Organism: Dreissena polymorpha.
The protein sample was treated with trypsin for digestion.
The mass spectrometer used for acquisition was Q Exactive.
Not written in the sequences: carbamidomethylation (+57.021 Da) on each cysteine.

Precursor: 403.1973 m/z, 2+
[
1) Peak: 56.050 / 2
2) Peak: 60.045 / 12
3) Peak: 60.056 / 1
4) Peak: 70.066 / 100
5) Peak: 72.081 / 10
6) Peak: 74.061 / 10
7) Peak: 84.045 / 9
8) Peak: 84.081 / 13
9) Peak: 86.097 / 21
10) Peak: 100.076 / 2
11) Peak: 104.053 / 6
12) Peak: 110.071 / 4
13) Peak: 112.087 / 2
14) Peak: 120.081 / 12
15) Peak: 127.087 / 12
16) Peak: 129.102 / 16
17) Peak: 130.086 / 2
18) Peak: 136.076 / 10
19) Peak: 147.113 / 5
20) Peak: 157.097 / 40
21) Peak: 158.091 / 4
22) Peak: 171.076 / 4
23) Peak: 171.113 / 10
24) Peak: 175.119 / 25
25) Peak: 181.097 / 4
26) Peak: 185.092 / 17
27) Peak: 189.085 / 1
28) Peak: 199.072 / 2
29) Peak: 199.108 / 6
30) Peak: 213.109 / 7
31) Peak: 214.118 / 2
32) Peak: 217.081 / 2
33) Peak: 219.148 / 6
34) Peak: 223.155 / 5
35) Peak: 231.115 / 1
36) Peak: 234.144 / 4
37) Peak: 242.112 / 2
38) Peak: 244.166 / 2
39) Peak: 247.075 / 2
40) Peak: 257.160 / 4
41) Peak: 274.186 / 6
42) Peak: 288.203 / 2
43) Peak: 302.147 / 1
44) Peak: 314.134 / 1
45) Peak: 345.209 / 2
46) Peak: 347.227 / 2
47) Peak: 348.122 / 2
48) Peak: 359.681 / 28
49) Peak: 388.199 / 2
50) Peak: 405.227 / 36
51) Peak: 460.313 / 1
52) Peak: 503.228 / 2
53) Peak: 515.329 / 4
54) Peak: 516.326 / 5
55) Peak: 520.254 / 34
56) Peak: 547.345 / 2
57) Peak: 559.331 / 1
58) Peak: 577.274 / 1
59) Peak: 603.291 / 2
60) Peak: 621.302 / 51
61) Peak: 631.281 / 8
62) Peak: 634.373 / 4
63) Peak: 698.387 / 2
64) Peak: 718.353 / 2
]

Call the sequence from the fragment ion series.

The precursor appears at m/z 403.1973 with charge 2+; its neutral mass is 804.380 Da.

y ladder as read from the C-terminus, with water plus a proton (19.018) as the base:
y1 175.119: +156.101 = R
y2 274.186: +99.067 = V
y3 405.227: +131.041 = M
y4 520.254: +115.027 = D
y5 621.302: +101.048 = T
y6 718.353: +97.051 = P
Difference between MH+ and the last y ion: 87.03 = S

Starting from a proton (1.007), the b series reads from the N-terminus:
b2 185.092: +184.085 = perhaps P + S (order unknown)
b? 631.281: +446.189 = a stretch that the mass alone does not identify
Whole peptide (MH+, less water) minus the last b ion: 156.10 = R

The peptide comes out as SPTDMVR, calculated mass 804.380 Da.

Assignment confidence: 0.99
Fragment assignments:
- 60.045: a1
- 70.066: imm. P
- 72.081: imm. V
- 74.061: imm. T
- 104.053: imm. M
- 112.087: imm. R-NH3
- 157.097: a2
- 158.091: y1-NH3
- 171.113: internal PT-CO
- 175.119: y1
- 181.097: internal PT-H2O
- 185.092: b2
- 189.085: internal TD-CO
- 199.072: internal TD-H2O
- 199.108: internal PT
- 217.081: internal TD
- 231.115: internal MV
- 247.075: internal DM
- 257.160: y2-NH3
- 274.186: y2
- 302.147: y5-H2O²⁺
- 314.134: internal PTD
- 348.122: internal TDM
- 359.681: y6²⁺
- 388.199: y3-NH3
- 405.227: y3
- 503.228: y4-NH3
- 520.254: y4
- 603.291: y5-H2O
- 621.302: y5
- 631.281: b6
- 718.353: y6